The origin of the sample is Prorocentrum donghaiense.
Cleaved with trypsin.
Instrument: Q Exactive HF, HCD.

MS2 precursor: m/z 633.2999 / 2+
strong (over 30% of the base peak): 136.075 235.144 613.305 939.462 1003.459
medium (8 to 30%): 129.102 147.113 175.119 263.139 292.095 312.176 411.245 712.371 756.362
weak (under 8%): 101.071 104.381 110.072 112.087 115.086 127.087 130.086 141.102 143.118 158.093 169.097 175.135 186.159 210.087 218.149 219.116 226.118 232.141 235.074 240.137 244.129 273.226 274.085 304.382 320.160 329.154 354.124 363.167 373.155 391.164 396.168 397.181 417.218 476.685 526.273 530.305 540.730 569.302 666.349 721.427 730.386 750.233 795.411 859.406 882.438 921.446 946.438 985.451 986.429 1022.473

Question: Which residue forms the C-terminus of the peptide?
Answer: Arginine, i.e. R.

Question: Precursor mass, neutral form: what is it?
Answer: A neutral mass of 1264.585 Da follows from (m/z − 1.00728) × 2.

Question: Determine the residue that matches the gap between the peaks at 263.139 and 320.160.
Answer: gap=57.021; residue=glycine (G); residue mass=57.021

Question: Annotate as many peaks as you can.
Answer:
| m/z | ion |
|---|---|
| 175.119 | y1+ |
| 312.176 | y2+ |
| 411.245 | y3+ |
| 526.273 | y4+ |
| 613.305 | y5+ |
| 712.371 | y6+ |
| 859.406 | y7+ |
| 946.438 | y8+ |
| 1003.459 | y9+ |
| 263.139 | b2+ |
| 320.160 | b3+ |
| 158.093 | y1-NH3+ |
| 795.411 | y7-CH4SO+ |
| 882.438 | y8-CH4SO+ |
| 939.462 | y9-CH4SO+ |
| 985.451 | y9-H2O+ |
| 986.429 | y9-NH3+ |
| 235.144 | a2+ |
| 226.118 | int(VGS-H2O) |
| 235.074 | int(SM(+15.99)) |
| 244.129 | int(VGS) |
| 274.085 | int(GSM(+15.99)-H2O) |
| 292.095 | int(GSM(+15.99)) |
| 391.164 | int(VGSM(+15.99)) |
| 110.072 | imm(H) |
| 112.087 | imm(R-NH3) |
| 136.075 | imm(Y) |

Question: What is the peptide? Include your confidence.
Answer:
* YVGSM(+15.99)VSDVHR	99%